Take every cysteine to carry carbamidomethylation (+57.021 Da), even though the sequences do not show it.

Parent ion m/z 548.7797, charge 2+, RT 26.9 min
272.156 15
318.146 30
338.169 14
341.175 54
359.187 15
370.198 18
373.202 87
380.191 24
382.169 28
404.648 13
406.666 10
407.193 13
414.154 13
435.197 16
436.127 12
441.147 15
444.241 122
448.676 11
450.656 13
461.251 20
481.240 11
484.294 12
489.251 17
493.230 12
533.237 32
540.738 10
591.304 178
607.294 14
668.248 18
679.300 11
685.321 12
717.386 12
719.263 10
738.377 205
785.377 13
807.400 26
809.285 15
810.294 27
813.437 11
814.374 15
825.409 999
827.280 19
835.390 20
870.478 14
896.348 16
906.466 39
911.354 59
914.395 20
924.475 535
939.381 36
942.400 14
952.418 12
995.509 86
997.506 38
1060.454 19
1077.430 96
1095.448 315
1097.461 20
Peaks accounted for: y3 +PEK = 373.202 | y4 +A = 444.241 | y5 +F = 591.304 | y6 +F = 738.377 | y7 +S = 825.409 | y8 +V = 924.475 | y9 +A = 995.509 | b3 +TAV = 272.156 | b4 +S = 359.187 | y7-H2O = 807.400 | y8-H2O = 906.466 | y9-H2O++ = 489.251 | b4-H2O = 341.175 | int(SFF) = 382.169 | int(VSFF) = 481.240
Candidates, best first:
1. TAVSFFAPEK - near certain, 99%
Mods: none
Calculated monoisotopic mass: 1095.5601 Da
Source protein: Eukaryotic translation initiation factor 3 subunit B (PRT1, A0A9W4XS54)
Precursor neutral mass: 1095.545 Da
Residues whose order the peaks leave open: P8-K10

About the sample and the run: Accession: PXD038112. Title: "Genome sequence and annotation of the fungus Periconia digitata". The sample was taken from Periconia digitata. Sample details: strain: Y3 (CNCM I-4278); material: mycelium. The proteins were cleaved with trypsin. Analysis was carried out on timsTOF Pro.